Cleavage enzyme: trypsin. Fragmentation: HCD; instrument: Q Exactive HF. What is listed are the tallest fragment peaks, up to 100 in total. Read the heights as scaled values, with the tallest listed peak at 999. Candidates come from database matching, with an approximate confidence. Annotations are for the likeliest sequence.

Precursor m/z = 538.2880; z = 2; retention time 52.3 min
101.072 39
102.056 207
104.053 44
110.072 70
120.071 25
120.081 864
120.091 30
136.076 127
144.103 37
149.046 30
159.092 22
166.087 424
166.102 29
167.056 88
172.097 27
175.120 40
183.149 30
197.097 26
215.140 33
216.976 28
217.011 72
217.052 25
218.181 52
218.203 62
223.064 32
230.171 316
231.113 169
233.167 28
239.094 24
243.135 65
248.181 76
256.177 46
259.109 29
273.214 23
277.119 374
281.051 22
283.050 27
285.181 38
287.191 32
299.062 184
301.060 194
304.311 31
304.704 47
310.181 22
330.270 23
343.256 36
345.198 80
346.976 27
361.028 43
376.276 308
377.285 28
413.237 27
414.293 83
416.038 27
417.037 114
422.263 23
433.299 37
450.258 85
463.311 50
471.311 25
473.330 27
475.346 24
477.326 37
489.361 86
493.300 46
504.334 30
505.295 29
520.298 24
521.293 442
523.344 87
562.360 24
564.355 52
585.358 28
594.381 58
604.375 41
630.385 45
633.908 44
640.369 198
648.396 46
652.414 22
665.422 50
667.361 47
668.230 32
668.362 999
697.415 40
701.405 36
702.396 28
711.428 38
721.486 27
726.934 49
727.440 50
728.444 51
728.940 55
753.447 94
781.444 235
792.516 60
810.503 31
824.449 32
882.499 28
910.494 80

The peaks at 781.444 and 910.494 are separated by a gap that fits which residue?
The difference is 129.050, which corresponds to glutamate (E), residue mass 129.043.

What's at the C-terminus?
F, phenylalanine.

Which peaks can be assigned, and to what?
| m/z | ion |
|---|---|
| 166.087 | y1 +F |
| 287.191 | b1 +[TMT6plex]-G |
| 450.258 | b2 +Y |
| 521.293 | b3 +A |
| 668.362 | b4 +F |
| 781.444 | b5 +I |
| 910.494 | b6 +E |
| 277.119 | y2-H2O |
| 422.263 | a2 |
| 493.300 | a3 |
| 640.369 | a4 |
| 753.447 | a5 |
| 882.499 | a6 |
| 215.140 | internal IE-CO |
| 243.135 | internal IE |
| 102.056 | immonium E |
| 120.081 | immonium F |
| 136.076 | immonium Y |
| 230.171 | whole tag |

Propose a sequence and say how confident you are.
{"[TMT6plex]-GYAFIEF": 0.95}

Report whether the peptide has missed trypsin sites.
No missed cleavages.

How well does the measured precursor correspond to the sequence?
Calculated m/z: 538.2867; error: +2.4 ppm.

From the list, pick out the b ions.
b1, b2, b3, b4, b5 and b6.

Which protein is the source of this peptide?
Nucleolin (Ncl, P13383), residues 527 to 533 (other genes whose proteins hold it: 2).